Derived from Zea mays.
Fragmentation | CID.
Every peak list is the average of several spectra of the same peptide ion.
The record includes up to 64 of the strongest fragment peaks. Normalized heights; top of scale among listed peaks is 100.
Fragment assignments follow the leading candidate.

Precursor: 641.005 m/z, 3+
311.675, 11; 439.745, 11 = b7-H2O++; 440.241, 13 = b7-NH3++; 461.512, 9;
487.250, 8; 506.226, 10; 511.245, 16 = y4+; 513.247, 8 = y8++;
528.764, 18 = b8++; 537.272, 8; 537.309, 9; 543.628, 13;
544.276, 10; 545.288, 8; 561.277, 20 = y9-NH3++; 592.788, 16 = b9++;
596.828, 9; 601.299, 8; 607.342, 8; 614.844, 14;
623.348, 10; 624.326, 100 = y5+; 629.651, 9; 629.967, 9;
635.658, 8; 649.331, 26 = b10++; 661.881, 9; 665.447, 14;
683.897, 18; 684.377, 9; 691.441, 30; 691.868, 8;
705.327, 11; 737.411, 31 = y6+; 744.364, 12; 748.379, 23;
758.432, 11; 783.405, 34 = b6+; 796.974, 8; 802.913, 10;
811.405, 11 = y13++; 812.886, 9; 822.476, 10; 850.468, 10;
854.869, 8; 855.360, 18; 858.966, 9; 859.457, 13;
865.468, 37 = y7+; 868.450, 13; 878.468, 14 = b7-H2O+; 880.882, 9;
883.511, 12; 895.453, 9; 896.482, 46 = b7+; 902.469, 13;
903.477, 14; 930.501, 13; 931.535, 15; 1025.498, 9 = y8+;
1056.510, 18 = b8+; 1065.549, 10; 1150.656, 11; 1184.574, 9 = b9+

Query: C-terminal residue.
K, that is, lysine.

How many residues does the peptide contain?
Residues: 15.

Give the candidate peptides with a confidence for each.
WLRPTEIC[Carbamidomethyl]QILSNYK
Reliability: secure, 99%